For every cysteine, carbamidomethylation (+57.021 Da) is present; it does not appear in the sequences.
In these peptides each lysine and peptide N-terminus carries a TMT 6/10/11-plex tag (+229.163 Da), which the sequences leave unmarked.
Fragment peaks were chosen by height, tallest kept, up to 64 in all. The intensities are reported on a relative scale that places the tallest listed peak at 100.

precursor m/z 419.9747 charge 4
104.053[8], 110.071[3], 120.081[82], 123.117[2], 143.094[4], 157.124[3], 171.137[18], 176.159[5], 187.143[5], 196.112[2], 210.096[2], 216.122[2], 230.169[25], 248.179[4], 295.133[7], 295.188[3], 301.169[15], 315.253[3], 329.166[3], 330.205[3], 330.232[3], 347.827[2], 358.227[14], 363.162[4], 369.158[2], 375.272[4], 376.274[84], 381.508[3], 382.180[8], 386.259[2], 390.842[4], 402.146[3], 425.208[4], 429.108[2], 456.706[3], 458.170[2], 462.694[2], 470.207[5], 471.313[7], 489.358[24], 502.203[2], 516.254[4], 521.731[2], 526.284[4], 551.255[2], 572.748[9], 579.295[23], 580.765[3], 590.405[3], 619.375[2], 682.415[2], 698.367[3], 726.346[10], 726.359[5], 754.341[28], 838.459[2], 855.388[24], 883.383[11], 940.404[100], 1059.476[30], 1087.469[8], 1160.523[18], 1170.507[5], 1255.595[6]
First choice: QLMNEGFTLK with a calcium ion in place of two protons (+37.947 Da); the site is not settled
Reliability: highly likely
Interpreted peaks: 376.274 is y(1)+, 489.358 is y(2)+, 590.405 is y(3)+, 358.227 is b(1)+, 471.313 is b(2)+, 883.383 is b(5)+, 940.404 is b(6)+, 1087.469 is b(7)+, 1170.507 is b(8)-H2O+, 330.232 is a(1)+, 855.388 is a(5)+, 1059.476 is a(7)+, 104.053 is imm. M, 120.081 is imm. F, 230.169 is intact tag

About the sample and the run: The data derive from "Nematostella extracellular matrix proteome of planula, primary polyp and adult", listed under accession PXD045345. The sample was taken from Nematostella vectensis. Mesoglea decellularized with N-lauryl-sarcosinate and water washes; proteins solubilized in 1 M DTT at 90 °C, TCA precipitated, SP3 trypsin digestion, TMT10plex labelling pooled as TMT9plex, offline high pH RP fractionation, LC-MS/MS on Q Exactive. Digestion was done with trypsin. What were the spectra measured on? Q Exactive.